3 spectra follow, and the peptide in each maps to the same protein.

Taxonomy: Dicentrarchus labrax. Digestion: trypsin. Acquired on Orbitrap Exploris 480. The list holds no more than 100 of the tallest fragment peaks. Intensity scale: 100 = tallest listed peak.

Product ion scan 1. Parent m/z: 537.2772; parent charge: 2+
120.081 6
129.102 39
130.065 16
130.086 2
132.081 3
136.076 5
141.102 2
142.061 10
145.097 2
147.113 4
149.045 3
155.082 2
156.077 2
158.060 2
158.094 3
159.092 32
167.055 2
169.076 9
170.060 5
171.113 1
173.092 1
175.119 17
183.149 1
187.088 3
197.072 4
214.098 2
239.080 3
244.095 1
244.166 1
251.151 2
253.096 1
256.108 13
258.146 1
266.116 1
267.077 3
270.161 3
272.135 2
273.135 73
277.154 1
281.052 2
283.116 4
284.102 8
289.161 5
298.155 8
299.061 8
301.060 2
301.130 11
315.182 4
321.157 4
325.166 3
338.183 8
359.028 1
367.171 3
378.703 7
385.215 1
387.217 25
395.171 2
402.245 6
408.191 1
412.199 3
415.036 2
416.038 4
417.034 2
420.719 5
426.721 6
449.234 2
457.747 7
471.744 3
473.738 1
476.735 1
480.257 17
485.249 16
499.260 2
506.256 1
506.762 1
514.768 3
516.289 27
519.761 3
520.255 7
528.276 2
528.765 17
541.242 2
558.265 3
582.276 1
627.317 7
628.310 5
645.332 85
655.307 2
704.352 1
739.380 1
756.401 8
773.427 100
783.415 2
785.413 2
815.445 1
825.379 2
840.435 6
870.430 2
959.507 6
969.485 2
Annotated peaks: 175.119 is y1; 289.161 is y2; 402.245 is y3; 516.289 is y4; 645.332 is y5; 773.427 is y6; 387.217 is y6²⁺; 959.507 is y7; 480.257 is y7²⁺; 301.130 is b2; 558.265 is b4; 158.094 is y1-NH3; 272.135 is y2-NH3; 385.215 is y3-NH3; 499.260 is y4-NH3; 627.317 is y5-H2O; 628.310 is y5-NH3; 756.401 is y6-NH3; 378.703 is y6-NH3²⁺; 471.744 is y7-NH3²⁺; 283.116 is b2-H2O; 284.102 is b2-NH3; 412.199 is b3-NH3; 541.242 is b4-NH3; 273.135 is a2; 528.276 is parent-H2O²⁺; 528.765 is parent-NH3²⁺; 244.095 is internal EN; 258.146 is internal KE; 315.182 is internal WK; 159.092 is imm(W)
Best hit: NWKENLNR
Certainty: almost certain, 99%

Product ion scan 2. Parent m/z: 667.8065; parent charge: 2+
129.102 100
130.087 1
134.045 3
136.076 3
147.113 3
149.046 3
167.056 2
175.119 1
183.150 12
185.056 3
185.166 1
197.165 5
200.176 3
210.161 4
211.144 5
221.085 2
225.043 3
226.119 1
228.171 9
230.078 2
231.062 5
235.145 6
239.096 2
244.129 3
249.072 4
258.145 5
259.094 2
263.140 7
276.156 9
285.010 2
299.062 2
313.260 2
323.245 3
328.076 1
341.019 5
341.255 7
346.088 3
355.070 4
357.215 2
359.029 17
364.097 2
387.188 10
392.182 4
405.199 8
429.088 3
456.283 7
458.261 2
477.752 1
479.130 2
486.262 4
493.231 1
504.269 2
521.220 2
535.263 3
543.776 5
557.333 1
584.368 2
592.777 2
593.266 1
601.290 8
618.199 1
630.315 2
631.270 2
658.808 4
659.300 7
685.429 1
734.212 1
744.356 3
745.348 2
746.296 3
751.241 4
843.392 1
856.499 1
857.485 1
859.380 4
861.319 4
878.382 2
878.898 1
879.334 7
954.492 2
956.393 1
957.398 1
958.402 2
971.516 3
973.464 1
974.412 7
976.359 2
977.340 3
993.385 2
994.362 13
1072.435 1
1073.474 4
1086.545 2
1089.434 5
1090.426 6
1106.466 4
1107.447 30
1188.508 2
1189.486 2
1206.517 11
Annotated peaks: 134.045 is y1; 249.072 is y2; 364.097 is y3; 479.130 is y4; 751.241 is y7; 879.334 is y8; 994.362 is y9; 1107.447 is y10; 1206.517 is y11; 228.171 is b2; 341.255 is b3; 456.283 is b4; 685.429 is b6; 856.499 is b8; 971.516 is b9; 486.262 is b9²⁺; 1086.545 is b10; 543.776 is b10²⁺; 601.290 is b11²⁺; 231.062 is y2-H2O; 346.088 is y3-H2O; 734.212 is y7-NH3; 861.319 is y8-H2O; 976.359 is y9-H2O; 977.340 is y9-NH3; 1089.434 is y10-H2O; 1090.426 is y10-NH3; 1188.508 is y11-H2O; 1189.486 is y11-NH3; 210.161 is b2-H2O; 211.144 is b2-NH3; 323.245 is b3-H2O; 954.492 is b9-NH3; 477.752 is b9-NH3²⁺; 535.263 is b10-NH3²⁺; 592.777 is b11-NH3²⁺; 200.176 is a2; 313.260 is a3; 658.808 is parent-H2O²⁺; 659.300 is parent-NH3²⁺; 230.078 is internal ND; 244.129 is internal DK; 357.215 is internal IDK; 458.261 is internal IDKT
Best hit: KVIDKTGNDN[Deamidated]DD
Certainty: almost certain, 99%

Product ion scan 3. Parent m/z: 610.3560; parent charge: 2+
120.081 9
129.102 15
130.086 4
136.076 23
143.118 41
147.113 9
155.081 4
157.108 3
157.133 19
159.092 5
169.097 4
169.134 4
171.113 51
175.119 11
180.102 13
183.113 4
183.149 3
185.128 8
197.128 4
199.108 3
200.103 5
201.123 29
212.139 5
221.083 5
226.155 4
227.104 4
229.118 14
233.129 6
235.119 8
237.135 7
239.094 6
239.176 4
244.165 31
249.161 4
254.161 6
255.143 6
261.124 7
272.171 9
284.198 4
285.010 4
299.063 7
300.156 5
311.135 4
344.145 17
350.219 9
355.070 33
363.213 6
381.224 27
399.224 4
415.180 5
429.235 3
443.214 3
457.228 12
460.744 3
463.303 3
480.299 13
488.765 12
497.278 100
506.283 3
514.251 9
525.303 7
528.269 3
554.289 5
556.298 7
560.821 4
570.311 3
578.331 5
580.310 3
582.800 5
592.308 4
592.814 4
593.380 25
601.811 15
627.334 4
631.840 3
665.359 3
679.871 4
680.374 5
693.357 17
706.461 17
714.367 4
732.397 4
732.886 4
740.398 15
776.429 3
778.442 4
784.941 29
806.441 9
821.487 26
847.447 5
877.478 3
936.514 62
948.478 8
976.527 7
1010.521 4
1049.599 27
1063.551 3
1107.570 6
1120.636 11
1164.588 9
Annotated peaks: 147.113 is y1; 244.165 is y2; 381.224 is y3; 593.380 is y5; 706.461 is y6; 821.487 is y7; 936.514 is y8; 1049.599 is y9; 525.303 is y9²⁺; 1120.636 is y10; 560.821 is y10²⁺; 171.113 is b2; 284.198 is b3; 399.224 is b4; 514.251 is b5; 627.334 is b6; 129.102 is y1-H2O; 130.086 is y1-NH3; 226.155 is y2-H2O; 363.213 is y3-H2O; 143.118 is a2; 300.156 is internal AID; 344.145 is internal IDD; 350.219 is internal IVH; 415.180 is internal AIDD; 457.228 is internal IDDI; 463.303 is internal IIVH
Best hit: VAIDDIIVHPK
Certainty: almost certain, 99%

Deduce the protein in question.
Prothrombin (f2, A0A8C4GZK5).

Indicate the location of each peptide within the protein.
VAIDDIIVHPK (436-446), NWKENLNR (448-455), KVIDKTGNDNDD (608-619).

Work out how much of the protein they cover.
5% of the sequence (31 out of 619 residues).